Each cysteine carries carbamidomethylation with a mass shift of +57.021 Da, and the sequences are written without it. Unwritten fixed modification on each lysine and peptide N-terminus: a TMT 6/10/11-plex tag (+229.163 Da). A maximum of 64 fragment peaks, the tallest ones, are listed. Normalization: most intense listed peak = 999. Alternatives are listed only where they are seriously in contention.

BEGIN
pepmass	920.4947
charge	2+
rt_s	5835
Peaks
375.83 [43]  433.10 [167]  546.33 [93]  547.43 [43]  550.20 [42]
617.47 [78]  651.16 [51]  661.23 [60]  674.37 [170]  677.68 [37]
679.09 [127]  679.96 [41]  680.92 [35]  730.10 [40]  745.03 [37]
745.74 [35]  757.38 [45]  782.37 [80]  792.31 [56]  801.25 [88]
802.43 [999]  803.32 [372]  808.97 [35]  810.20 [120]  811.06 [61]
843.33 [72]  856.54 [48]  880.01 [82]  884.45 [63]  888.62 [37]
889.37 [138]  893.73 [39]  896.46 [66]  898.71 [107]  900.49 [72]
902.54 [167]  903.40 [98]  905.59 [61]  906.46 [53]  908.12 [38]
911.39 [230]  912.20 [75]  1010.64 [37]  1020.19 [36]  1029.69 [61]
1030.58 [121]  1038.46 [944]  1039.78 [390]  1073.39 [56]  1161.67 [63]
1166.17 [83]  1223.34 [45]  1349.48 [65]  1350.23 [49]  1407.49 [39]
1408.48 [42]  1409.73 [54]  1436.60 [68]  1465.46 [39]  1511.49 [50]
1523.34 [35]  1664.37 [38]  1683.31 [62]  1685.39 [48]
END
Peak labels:
433.10,y2
546.33,y3
617.47,y4
674.37,y5
802.43,y7
1030.58,y9
1161.67,y10
679.09,b5
810.20,b6
1038.46,b8
1223.34,b11
1407.49,b13
900.49,y8-NH3
661.23,b5-H2O
792.31,b6-H2O
905.59,b7-H2O
550.20,a4
651.16,a5
782.37,a6
911.39,p-H2O++
547.43,y3 M+1
679.96,b5 M+1
803.32,y7 M+1
811.06,b6 M+1
1408.48,b13 M+1
Potential peptides:
- SSSSTMLDGAGALGK [99%]
PTMs: only the fixed ones
Formula: C71[13C]8H136N18[15N]2O27S
Monoisotopic mass: 1838.9814 Da
Precursor mass error: -3.5 ppm
Explained intensity: 61%
Backbone bonds with an ion: 7 of 14
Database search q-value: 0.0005
Source protein: Membrane-associated phosphatidylinositol transfer protein 2 (Pitpnm2, Q6ZPQ6)
Location: 686-700
Residues the ladder does not order: S1-T5, L7-D8, G9-A10, G14-K15

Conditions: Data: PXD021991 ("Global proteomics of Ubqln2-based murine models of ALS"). The study's record names Homo sapiens and Mus musculus. The sample: material: hippocampus; tmt channels: Ubqln2 knockout and wild type littermates mixed; method: TMT10-plex SPS-MS3, Orbitrap Fusion; fraction: 8. Peptides were produced with trypsin as the protease. Note that fragmentation was by CID. Fragment m/z values are accurate only to about 0.5.